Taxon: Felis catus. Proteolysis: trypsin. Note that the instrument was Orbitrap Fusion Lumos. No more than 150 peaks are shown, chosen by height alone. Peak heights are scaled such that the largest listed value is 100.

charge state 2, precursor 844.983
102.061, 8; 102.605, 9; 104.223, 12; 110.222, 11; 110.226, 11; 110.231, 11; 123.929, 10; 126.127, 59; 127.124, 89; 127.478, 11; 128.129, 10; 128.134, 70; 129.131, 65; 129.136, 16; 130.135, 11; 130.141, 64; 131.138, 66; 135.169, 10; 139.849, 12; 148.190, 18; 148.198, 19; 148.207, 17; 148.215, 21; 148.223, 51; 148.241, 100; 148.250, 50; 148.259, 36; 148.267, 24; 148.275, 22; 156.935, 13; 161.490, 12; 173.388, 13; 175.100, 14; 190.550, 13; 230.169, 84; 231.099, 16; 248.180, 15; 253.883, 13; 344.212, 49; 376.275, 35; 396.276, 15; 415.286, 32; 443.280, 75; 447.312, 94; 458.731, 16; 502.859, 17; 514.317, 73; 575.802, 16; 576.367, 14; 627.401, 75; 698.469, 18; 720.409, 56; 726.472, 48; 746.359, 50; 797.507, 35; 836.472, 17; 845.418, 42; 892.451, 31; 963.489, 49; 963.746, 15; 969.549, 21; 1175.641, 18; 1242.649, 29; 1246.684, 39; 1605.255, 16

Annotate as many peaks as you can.
126.127 = reporter, 127.124 = reporter, 128.129 = reporter, 128.134 = reporter, 129.131 = reporter, 129.136 = reporter, 130.135 = reporter, 130.141 = reporter, 131.138 = reporter, 230.169 = cleaved tag, 344.212 = b1, 376.275 = y1, 415.286 = a2, 443.280 = b2, 447.312 = y2, 514.317 = b3, 627.401 = b4, 698.469 = a5, 720.409 = y5, 726.472 = b5, 797.507 = b6, 836.472 = parent-NH3^2, 892.451 = y7, 963.489 = y8, 969.549 = b8, 1175.641 = y10, 1242.649 = b11, 1246.684 = y11

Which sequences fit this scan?
[+229.1629]-NVALVAGDTGDAK[+229.1629] (0.99)

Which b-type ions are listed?
b1, b2, b3, b4, b5, b6, b8 and b11.

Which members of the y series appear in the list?
y1, y2, y5, y7, y8, y10 and y11.

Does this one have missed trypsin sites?
Missed sites: 0.